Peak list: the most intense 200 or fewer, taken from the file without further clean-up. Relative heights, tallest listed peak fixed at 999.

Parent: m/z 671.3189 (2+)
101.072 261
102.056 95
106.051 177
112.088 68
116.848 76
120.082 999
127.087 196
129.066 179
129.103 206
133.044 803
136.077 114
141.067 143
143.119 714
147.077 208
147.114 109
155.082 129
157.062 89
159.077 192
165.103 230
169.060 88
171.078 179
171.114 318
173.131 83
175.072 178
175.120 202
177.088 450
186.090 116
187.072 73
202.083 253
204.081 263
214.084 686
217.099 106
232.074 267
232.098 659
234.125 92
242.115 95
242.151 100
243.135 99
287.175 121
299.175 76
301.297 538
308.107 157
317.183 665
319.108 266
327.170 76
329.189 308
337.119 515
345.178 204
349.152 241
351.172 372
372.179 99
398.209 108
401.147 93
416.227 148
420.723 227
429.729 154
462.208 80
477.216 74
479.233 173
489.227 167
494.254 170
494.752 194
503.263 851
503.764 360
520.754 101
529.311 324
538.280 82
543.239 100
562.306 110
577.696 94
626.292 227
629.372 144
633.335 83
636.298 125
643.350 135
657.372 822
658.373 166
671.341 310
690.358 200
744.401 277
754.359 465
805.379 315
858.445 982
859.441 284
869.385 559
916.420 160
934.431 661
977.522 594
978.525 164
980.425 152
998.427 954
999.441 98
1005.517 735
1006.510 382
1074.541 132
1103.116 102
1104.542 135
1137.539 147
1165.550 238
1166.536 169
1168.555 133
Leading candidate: RTGTLQSNFC(+57.02)AS (prob. 0.99)
Modifications: carbamidomethylation on C10 | Elemental formula: C54H88N18O20S | Backbone bonds with an ion: 8 of 11 | Species: Homo sapiens | Measured neutral mass: 1340.623 Da
Fragment matches: 120.08 -> imm F; 858.45 -> b8; 503.26 -> b9^2; 657.37 -> b6; 133.04 -> imm C(cam); 1005.52 -> b9; 977.52 -> a9; 337.12 -> y3; 177.09 -> y2; 503.76 -> b9^2+i; 529.31 -> b5; 329.19 -> b6^2; 859.44 -> b8+i; 744.40 -> b7; 319.11 -> y3-18; 101.07 -> imm Q; 349.15 -> int SNF; 1165.55 -> b10; 420.72 -> b8-18^2; 494.75 -> b9-17^2; 159.08 -> y2-18; 106.05 -> y1; 494.25 -> b9-18^2; 658.37 -> b6+i; 978.53 -> a9+i; 429.73 -> b8^2; 416.23 -> b4; 629.37 -> a6; 112.09 -> imm R-17

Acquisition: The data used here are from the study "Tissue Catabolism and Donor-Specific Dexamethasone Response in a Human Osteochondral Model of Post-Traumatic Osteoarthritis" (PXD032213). The sample was taken from Homo sapiens. Experimental condition: material: explant culture medium; clinical group: normal (Collins grade 0-1); treatment: no treatment; time: pooled medium days 3-21; medium: low-glucose phenol red-free DMEM. Protease for the digest: trypsin. How were the spectra acquired? On Q Exactive HF-X, using HCD.